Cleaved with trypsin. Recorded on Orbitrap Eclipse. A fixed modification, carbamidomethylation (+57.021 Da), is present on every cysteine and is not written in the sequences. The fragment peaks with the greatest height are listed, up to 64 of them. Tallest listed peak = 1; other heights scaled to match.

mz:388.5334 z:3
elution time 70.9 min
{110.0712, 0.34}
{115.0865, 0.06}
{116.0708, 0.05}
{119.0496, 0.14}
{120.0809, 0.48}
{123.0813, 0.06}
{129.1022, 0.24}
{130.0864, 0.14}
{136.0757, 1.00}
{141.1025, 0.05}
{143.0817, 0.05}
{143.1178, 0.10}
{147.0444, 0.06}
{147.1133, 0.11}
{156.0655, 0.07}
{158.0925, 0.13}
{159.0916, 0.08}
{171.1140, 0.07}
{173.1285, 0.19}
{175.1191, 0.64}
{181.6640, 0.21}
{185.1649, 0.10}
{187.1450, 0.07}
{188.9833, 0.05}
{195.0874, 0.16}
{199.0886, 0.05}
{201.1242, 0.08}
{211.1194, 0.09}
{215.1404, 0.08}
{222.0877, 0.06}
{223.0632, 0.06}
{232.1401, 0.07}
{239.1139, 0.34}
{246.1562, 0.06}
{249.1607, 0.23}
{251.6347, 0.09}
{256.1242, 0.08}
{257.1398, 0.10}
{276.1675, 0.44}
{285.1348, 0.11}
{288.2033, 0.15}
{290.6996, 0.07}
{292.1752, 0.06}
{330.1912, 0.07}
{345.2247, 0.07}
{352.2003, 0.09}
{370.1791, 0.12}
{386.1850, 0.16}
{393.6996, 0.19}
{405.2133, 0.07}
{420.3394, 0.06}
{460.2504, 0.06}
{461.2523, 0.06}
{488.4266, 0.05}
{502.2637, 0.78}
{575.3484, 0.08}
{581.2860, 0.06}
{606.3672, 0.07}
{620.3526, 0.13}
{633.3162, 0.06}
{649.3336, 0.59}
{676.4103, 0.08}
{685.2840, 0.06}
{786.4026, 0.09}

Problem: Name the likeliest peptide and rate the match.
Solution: YITHFPETR
Certainty: secure, 99%

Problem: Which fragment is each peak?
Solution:
110.0712: imm. H
120.0809: imm. F
136.0757: imm. Y
158.0925: y1-17
175.1191: y1
187.1450: int IT-28
211.1194: int TH-28
215.1404: int IT
239.1139: int TH
249.1607: a2
251.6347: y4^2
257.1398: int HF-28
276.1675: y2
285.1348: int HF
352.2003: int ITH
386.1850: int THF
393.6996: y6^2
405.2133: y3
502.2637: y4
649.3336: y5
786.4026: y6

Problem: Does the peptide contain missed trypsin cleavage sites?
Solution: Zero.

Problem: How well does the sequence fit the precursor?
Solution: m/z calculated: 388.5330. Resulting error: +1.1 ppm.